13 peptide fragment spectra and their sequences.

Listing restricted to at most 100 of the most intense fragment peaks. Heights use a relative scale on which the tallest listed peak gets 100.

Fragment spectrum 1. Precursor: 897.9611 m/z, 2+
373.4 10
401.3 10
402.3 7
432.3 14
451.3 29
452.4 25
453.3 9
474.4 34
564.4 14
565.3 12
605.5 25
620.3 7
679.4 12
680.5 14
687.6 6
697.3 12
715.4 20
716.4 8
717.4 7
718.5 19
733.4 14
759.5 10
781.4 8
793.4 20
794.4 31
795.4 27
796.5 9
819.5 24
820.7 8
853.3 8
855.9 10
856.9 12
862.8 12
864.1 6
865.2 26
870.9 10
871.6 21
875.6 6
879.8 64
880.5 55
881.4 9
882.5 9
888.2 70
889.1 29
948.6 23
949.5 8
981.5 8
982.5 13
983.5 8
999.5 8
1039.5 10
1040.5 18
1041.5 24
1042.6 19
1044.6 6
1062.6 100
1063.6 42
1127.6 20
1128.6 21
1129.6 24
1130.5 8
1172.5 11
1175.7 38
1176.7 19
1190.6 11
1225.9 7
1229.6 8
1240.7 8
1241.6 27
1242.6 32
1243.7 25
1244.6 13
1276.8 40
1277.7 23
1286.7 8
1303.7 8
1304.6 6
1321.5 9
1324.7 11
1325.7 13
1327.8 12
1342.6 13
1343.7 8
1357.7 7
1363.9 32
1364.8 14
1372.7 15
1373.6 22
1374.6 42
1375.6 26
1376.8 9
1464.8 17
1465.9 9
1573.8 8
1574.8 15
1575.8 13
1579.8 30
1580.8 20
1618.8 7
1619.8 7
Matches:
#1 SQDTSTLNETLMTLLK, 99%
Elemental formula: C75H131N19O29S
Ions assigned: 373.4 -> y3 | 432.3 -> b4 | 474.4 -> y4 | 605.5 -> y5 | 620.3 -> b6 | 715.4 -> b7-H2O | 718.5 -> y6 | 733.4 -> b7 | 819.5 -> y7 | 820.7 -> y7+i | 948.6 -> y8 | 949.5 -> y8+i | 1044.6 -> y9-H2O | 1062.6 -> y9 | 1063.6 -> y9+i | 1172.5 -> b11-H2O | 1175.7 -> y10 | 1176.7 -> y10+i | 1190.6 -> b11 | 1276.8 -> y11 | 1277.7 -> y11+i | 1303.7 -> b12-H2O | 1321.5 -> b12 | 1363.9 -> y12 | 1364.8 -> y12+i | 1464.8 -> y13 | 1465.9 -> y13+i | 1579.8 -> y14 | 1580.8 -> y14+i

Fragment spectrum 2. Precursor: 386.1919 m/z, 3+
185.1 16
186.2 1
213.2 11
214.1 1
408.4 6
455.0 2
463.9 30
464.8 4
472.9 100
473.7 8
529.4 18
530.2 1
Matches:
#1 VIESASGNHDK, 90%
Elemental formula: C47H77N15O19
Ions assigned: 185.1 -> a2 | 213.2 -> b2 | 408.4 -> y8(2+) | 463.9 -> y9-H2O(2+) | 472.9 -> y9(2+) | 529.4 -> y10(2+)

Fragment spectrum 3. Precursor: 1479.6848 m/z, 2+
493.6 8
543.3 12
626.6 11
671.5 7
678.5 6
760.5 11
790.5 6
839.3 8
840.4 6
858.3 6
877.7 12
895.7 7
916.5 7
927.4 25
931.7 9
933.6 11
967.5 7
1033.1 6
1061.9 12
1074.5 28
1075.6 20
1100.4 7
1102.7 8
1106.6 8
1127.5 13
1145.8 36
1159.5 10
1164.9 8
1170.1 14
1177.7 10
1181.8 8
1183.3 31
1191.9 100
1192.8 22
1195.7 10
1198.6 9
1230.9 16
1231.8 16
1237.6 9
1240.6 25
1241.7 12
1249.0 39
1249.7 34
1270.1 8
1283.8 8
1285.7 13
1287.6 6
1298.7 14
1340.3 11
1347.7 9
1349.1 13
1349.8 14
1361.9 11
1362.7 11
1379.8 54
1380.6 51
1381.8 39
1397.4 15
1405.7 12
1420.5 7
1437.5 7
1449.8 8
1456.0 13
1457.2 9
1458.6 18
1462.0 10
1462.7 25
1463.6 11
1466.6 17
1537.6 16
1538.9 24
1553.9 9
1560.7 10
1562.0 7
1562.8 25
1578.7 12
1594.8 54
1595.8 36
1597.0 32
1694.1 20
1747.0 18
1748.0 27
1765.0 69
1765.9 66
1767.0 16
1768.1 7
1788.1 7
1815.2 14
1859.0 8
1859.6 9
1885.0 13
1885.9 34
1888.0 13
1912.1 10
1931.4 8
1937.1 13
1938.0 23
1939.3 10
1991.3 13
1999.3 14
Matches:
#1 MMTVNGLFGAGDAVGGTPHAFSSGSFTEGR, 99%
Elemental formula: C127H192N36O42S2
Ions assigned: 678.5 -> y6-H2O | 927.4 -> y9 | 933.6 -> b9-H2O | 1033.1 -> y22(2+) | 1074.5 -> y10 | 1075.6 -> y10+i | 1106.6 -> y23(2+) | 1127.5 -> y11-H2O | 1145.8 -> y11 | 1177.7 -> b12-NH3 | 1191.9 -> y25(2+) | 1237.6 -> a13 | 1249.0 -> y26(2+) | 1347.7 -> b14-NH3 | 1362.7 -> y13-NH3 | 1379.8 -> y13 | 1380.6 -> y13+i | 1462.7 -> y14-H2O | 1463.6 -> y14-H2O+i | 1537.6 -> y15 | 1562.0 -> b17-H2O | 1562.8 -> b17-NH3 | 1594.8 -> y16 | 1595.8 -> y16+i | 1694.1 -> y17 | 1747.0 -> y18-H2O | 1748.0 -> y18-NH3 | 1765.0 -> y18 | 1765.9 -> y18+i | 1885.0 -> b20 | 1937.1 -> y20

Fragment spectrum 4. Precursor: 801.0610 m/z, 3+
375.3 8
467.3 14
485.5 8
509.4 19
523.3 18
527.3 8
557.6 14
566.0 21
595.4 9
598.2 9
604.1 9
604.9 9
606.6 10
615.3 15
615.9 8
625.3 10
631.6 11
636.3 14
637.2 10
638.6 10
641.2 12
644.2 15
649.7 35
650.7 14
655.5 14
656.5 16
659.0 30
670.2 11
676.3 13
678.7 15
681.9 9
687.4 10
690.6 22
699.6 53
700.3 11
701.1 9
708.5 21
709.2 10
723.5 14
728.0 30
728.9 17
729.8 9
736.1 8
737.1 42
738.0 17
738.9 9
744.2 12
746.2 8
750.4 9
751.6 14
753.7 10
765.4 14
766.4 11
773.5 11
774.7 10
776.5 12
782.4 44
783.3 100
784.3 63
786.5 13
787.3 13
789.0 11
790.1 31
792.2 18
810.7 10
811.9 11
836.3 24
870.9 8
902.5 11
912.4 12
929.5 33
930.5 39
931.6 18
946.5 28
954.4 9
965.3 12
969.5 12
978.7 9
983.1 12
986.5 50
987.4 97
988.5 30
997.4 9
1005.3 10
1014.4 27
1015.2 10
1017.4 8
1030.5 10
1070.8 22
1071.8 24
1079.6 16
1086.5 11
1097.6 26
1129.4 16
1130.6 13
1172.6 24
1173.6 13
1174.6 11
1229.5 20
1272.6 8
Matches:
#1 TTLKNDNDDIVSVGFPYFNNK, 99%
Elemental formula: C107H161N27O36
Ions assigned: 375.3 -> y3 | 509.4 -> b9(2+) | 566.0 -> b10(2+) | 615.3 -> b11(2+) | 636.3 -> y11(2+) | 659.0 -> b12(2+) | 699.6 -> b13-H2O(2+) | 708.5 -> b13(2+) | 737.1 -> b14(2+) | 750.4 -> y13(2+) | 782.4 -> y6 | 787.3 -> b7 | 810.7 -> b15(2+) | 902.5 -> b8 | 912.4 -> y7-NH3 | 929.5 -> y7 | 969.5 -> y8-NH3 | 986.5 -> y8 | 1017.4 -> b9 | 1172.6 -> y10 | 1173.6 -> y10+i

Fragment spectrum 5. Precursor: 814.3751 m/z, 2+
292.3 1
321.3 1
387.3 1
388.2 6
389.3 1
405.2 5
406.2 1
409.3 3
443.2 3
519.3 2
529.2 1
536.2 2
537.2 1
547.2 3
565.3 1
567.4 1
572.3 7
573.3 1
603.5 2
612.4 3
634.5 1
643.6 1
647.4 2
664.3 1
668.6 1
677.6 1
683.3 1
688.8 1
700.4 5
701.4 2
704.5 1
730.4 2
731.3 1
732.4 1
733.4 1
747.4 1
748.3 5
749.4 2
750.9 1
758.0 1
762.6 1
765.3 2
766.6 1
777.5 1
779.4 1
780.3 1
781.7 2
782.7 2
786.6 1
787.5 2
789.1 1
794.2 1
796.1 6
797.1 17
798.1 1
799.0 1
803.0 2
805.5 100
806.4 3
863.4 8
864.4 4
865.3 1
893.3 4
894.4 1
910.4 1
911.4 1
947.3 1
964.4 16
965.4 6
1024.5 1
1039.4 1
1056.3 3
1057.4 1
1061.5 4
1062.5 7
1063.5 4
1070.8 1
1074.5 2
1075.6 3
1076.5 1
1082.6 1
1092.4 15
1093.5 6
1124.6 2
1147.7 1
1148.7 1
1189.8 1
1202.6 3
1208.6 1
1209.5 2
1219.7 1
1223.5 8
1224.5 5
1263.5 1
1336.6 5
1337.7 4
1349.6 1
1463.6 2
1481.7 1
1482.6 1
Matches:
#1 QYLMQTYQYFDK, 99%
Elemental formula: C76H106N16O22S
Ions assigned: 388.2 -> b3-NH3 | 389.3 -> b3-NH3+i | 405.2 -> b3 | 406.2 -> b3+i | 409.3 -> y3 | 519.3 -> b4-NH3 | 547.2 -> y8(2+) | 572.3 -> y4 | 573.3 -> y4+i | 612.4 -> y9(2+) | 700.4 -> y5 | 701.4 -> y5+i | 748.3 -> b6-NH3 | 749.4 -> b6-NH3+i | 805.5 -> parent-H2O(2+) | 863.4 -> y6 | 864.4 -> y6+i | 964.4 -> y7 | 965.4 -> y7+i | 1092.4 -> y8 | 1093.5 -> y8+i | 1202.6 -> b9-NH3 | 1223.5 -> y9 | 1224.5 -> y9+i | 1336.6 -> y10 | 1337.7 -> y10+i

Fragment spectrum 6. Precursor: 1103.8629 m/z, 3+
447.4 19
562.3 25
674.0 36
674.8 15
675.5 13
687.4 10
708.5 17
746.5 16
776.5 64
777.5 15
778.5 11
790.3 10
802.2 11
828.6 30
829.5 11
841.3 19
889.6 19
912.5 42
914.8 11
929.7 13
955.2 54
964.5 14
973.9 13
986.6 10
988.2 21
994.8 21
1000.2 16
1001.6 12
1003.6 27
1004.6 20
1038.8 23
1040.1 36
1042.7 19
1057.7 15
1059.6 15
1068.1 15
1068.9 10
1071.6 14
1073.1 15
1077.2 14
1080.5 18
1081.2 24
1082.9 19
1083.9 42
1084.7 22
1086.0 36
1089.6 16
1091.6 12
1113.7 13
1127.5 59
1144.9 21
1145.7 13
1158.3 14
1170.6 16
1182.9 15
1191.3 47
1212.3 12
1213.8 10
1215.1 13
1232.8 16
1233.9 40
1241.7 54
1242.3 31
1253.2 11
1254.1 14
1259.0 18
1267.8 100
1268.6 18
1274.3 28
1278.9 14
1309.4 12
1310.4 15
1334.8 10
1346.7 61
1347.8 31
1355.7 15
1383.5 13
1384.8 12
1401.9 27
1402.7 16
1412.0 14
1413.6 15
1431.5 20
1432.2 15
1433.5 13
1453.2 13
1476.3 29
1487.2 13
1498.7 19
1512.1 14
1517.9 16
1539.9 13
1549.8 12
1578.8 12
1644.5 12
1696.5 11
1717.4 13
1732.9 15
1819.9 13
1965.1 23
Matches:
#1 VITTGENITGASSGIDSESGSPM[Oxidation]VNITLDSAGGR, 99%
Elemental formula: C134H225N39O56S
Ions assigned: 447.4 -> y5 | 562.3 -> y6 | 674.0 -> y13(2+) | 675.5 -> y7 | 776.5 -> y8 | 777.5 -> y8+i | 828.6 -> b8 | 829.5 -> b8+i | 889.6 -> y9 | 912.5 -> b9-NH3 | 955.2 -> y19(2+) | 986.6 -> b10 | 1003.6 -> y10 | 1004.6 -> y10+i | 1040.1 -> y21(2+) | 1057.7 -> b11 | 1083.9 -> y22(2+) | 1084.7 -> y11-H2O | 1127.5 -> y23(2+) | 1191.3 -> y25(2+) | 1241.7 -> y26(2+) | 1267.8 -> b26(2+) | 1309.4 -> b27-H2O(2+) | 1346.7 -> y13 | 1347.8 -> y13+i | 1384.8 -> b15-NH3 | 1401.9 -> b15 | 1402.7 -> b15+i | 1432.2 -> b29(2+) | 1498.7 -> y31(2+) or b16-H2O | 1539.9 -> b32(2+) | 1732.9 -> b18 | 1819.9 -> b19

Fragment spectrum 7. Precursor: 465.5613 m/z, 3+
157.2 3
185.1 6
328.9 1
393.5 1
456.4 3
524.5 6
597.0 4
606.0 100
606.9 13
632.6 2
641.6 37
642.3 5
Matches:
#1 IAYNGHETTGGFK, 90%
Elemental formula: C62H91N17O20
Ions assigned: 157.2 -> a2 | 185.1 -> b2 | 524.5 -> y10(2+) | 597.0 -> y11-H2O(2+) | 606.0 -> y11(2+) | 641.6 -> y12(2+)

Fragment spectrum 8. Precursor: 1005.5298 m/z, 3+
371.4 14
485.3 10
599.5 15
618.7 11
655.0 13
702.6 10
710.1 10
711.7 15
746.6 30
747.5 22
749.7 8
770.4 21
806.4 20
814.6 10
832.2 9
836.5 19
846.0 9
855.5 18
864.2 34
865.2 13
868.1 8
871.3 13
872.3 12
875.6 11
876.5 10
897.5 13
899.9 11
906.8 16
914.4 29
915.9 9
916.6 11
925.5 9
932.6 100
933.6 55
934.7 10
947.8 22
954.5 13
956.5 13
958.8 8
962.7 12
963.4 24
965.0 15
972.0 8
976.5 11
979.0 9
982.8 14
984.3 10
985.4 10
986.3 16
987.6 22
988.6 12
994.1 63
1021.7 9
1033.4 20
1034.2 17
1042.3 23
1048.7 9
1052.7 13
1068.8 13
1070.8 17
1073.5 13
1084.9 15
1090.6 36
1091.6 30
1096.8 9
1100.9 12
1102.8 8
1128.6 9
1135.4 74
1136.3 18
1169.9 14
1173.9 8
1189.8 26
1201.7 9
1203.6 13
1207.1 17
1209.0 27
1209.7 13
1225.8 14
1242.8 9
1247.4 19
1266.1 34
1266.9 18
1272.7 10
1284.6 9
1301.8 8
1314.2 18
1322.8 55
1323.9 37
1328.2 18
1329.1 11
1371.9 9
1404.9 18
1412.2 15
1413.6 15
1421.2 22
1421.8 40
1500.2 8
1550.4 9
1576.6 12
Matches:
#1 ELTAGDKVGIAVATIATDVVSAGEFNNPVR, 99%
Elemental formula: C131H216N36O45
Ions assigned: 371.4 -> y3 | 485.3 -> y4 | 599.5 -> y5 | 746.6 -> y6 | 814.6 -> b8 | 864.2 -> b18(2+) | 875.6 -> y7 | 932.6 -> y8 | 933.6 -> y8+i | 963.4 -> b20(2+) | 1042.3 -> b22(2+) | 1070.8 -> b23(2+) | 1090.6 -> y10 | 1091.6 -> y10+i | 1135.4 -> b24(2+) | 1189.8 -> y11 | 1209.0 -> b25(2+) | 1225.8 -> b13 | 1266.1 -> b26(2+) | 1322.8 -> b27(2+) | 1421.2 -> b29(2+)

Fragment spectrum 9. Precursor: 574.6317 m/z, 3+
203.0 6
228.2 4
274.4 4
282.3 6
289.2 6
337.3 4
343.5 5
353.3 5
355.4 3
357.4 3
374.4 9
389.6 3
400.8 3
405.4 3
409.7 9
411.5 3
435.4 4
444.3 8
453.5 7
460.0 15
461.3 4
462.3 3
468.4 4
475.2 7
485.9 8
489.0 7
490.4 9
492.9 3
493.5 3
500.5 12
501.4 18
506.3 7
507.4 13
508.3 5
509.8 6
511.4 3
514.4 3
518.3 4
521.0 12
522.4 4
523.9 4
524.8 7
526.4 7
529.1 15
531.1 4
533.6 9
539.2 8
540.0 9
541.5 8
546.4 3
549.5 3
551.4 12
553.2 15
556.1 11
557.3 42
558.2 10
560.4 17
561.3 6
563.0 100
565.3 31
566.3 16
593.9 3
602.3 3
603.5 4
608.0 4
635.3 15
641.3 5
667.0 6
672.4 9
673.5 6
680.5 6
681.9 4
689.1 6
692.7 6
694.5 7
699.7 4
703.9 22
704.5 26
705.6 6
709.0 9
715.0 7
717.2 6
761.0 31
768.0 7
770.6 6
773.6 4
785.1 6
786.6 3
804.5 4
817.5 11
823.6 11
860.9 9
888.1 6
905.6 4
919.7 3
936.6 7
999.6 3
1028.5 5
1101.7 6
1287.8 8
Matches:
#1 TGETDATQTLTLTLEK, 90%
Elemental formula: C72H124N18O30
Ions assigned: 409.7 -> y7(2+) | 444.3 -> b9-H2O(2+) | 460.0 -> y8(2+) | 490.4 -> y4 | 523.9 -> y9(2+) | 551.4 -> b11-H2O(2+) | 557.3 -> b6-H2O | 558.2 -> b6-H2O+i | 560.4 -> b11(2+) | 565.3 -> y10-H2O(2+) | 603.5 -> y5 | 704.5 -> y6 | 705.6 -> y6+i | 709.0 -> y13-H2O(2+) | 804.5 -> b8 | 817.5 -> y7

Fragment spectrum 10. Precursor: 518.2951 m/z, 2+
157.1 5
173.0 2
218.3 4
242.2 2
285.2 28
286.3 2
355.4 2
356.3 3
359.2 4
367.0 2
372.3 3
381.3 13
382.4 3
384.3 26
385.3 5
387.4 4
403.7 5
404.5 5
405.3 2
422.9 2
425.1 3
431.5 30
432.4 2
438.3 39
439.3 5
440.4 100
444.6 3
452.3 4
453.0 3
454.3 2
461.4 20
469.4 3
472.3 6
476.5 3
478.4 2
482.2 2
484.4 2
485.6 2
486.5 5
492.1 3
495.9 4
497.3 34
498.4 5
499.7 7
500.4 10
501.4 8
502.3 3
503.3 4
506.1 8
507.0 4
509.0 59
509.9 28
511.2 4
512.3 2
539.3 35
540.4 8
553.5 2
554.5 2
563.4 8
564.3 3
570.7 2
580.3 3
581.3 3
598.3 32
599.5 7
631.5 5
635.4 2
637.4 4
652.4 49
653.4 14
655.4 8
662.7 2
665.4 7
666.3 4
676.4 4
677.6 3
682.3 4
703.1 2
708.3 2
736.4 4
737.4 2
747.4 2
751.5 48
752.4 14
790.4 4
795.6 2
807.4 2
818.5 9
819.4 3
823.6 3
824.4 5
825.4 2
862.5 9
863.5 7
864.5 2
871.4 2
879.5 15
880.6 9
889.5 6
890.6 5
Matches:
#1 GVQVITGYAK, 99%
Elemental formula: C47H78N12O14
Ions assigned: 157.1 -> b2 | 218.3 -> y2 | 285.2 -> b3 | 356.3 -> a4 | 381.3 -> y3 | 382.4 -> y3+i | 384.3 -> b4 | 385.3 -> b4+i | 438.3 -> y4 | 439.3 -> y4+i | 440.4 -> y8(2+) | 497.3 -> b5 | 498.4 -> b5+i | 509.0 -> parent-H2O(2+) | 539.3 -> y5 | 540.4 -> y5+i | 580.3 -> b6-H2O | 598.3 -> b6 | 599.5 -> b6+i | 635.4 -> y6-NH3 | 637.4 -> b7-H2O | 652.4 -> y6 | 653.4 -> y6+i | 655.4 -> b7 | 751.5 -> y7 | 752.4 -> y7+i | 818.5 -> b8 | 819.4 -> b8+i | 862.5 -> y8-NH3 | 879.5 -> y8 | 880.6 -> y8+i | 889.5 -> b9

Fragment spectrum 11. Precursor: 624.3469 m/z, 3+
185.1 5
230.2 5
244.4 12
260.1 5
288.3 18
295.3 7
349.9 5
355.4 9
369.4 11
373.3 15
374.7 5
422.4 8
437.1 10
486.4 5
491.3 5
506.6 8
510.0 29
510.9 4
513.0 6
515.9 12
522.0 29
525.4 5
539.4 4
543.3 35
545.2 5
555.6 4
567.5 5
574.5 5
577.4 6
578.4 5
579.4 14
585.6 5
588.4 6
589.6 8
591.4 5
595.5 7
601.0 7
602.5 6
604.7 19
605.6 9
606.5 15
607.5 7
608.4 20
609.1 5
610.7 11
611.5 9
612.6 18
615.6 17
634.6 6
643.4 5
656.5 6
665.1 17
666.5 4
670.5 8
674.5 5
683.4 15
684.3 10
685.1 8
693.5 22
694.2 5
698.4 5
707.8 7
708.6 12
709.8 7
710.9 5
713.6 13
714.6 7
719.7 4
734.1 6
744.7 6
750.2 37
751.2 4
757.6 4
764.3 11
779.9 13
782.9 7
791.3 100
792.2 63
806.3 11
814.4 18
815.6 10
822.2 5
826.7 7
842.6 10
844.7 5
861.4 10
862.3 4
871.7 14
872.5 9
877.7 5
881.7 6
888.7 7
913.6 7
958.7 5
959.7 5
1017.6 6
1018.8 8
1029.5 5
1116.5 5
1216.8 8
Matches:
#1 QIQQILFSAEGLGLEPK, 90%
Elemental formula: C85H139N21O26
Ions assigned: 244.4 -> y2 | 373.3 -> y3 | 486.4 -> y4 | 506.6 -> b9-H2O(2+) | 525.4 -> y5-H2O | 543.3 -> y5 | 574.5 -> y11(2+) | 608.4 -> b11(2+) | 656.5 -> y6 | 665.1 -> b12(2+) | 693.5 -> b13(2+) | 713.6 -> y7 | 714.6 -> y7+i | 750.2 -> b14(2+) | 814.4 -> b15(2+) | 842.6 -> y8 | 871.7 -> b7 | 913.6 -> y9 | 958.7 -> b8

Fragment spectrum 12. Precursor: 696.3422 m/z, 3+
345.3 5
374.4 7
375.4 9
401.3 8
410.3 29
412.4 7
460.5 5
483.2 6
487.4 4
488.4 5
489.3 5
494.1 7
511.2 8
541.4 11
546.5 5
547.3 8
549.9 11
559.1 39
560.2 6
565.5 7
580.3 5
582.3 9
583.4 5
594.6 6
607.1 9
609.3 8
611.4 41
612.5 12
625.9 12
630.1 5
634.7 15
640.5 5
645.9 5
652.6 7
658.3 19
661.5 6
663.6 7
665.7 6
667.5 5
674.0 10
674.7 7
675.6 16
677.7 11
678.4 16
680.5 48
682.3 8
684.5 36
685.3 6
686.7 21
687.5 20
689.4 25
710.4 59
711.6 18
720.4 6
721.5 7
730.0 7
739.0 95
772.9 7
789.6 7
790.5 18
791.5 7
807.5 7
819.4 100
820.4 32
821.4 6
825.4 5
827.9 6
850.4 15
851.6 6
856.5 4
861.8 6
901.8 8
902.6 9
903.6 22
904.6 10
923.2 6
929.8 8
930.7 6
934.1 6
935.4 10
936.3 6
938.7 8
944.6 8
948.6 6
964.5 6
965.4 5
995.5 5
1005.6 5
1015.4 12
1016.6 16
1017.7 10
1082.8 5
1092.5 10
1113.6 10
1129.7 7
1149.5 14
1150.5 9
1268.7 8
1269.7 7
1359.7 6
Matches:
#1 AQGIQIVPMGSGEPDFDTPK, 99%
Elemental formula: C91H143N23O31S
Ions assigned: 345.3 -> y3 | 410.3 -> y7(2+) | 607.1 -> y5 | 611.4 -> b6 | 612.5 -> b6+i | 625.9 -> b13-H2O(2+) | 634.7 -> b13(2+) | 680.5 -> y13-H2O(2+) | 689.4 -> y13(2+) | 710.4 -> b7 | 711.6 -> b7+i | 739.0 -> y14(2+) | 790.5 -> b8-NH3 | 791.5 -> b8-NH3+i | 807.5 -> b8 | 819.4 -> y7 | 820.4 -> y7+i | 850.4 -> y16-H2O(2+) | 935.4 -> y18-H2O(2+) | 944.6 -> y18(2+) | 948.6 -> y8 | 995.5 -> b10 | 1092.5 -> y10 | 1149.5 -> y11 | 1150.5 -> y11+i | 1268.7 -> b13 | 1269.7 -> b13+i

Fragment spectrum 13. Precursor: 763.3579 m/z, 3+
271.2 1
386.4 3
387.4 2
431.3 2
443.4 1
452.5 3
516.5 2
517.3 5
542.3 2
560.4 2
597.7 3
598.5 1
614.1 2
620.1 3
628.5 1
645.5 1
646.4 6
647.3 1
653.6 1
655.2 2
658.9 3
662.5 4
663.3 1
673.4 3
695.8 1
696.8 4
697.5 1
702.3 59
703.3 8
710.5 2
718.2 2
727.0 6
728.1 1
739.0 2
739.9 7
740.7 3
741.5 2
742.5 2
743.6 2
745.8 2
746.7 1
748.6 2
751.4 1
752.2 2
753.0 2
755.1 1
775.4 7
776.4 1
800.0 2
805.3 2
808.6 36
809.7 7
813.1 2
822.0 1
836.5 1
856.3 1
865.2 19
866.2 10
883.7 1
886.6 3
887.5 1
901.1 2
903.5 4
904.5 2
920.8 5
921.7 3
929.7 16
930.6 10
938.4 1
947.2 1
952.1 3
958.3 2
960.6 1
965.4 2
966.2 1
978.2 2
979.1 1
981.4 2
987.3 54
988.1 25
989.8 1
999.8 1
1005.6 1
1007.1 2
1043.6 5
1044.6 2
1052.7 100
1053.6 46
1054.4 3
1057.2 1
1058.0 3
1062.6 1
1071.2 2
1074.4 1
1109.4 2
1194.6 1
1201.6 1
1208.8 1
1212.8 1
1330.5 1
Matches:
#1 ALMDELYEEYKKEEMPNR, 99%
Elemental formula: C99H154N24O34S2
Ions assigned: 386.4 -> y3 | 452.5 -> y7(2+) | 517.3 -> y4 | 542.3 -> b5-H2O | 646.4 -> y5 | 647.3 -> y5+i | 662.5 -> y10(2+) | 673.4 -> b6 | 702.3 -> y16(3+) | 727.0 -> y11(2+) | 775.4 -> y6 | 776.4 -> y6+i | 808.6 -> y12(2+) | 865.2 -> y13(2+) | 886.6 -> b14(2+) | 903.5 -> y7 | 904.5 -> y7+i | 929.7 -> y14(2+) | 952.1 -> b15(2+) | 965.4 -> b8 | 966.2 -> b8+i | 987.3 -> y15(2+) | 1043.6 -> y16-H2O(2+) | 1052.7 -> y16(2+)

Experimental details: The study covers Bathymodiolus thermophilus and Bathymodiolus azoricus. The enzyme used for digestion was trypsin. Expect fragment mass errors of up to 0.5 m/z.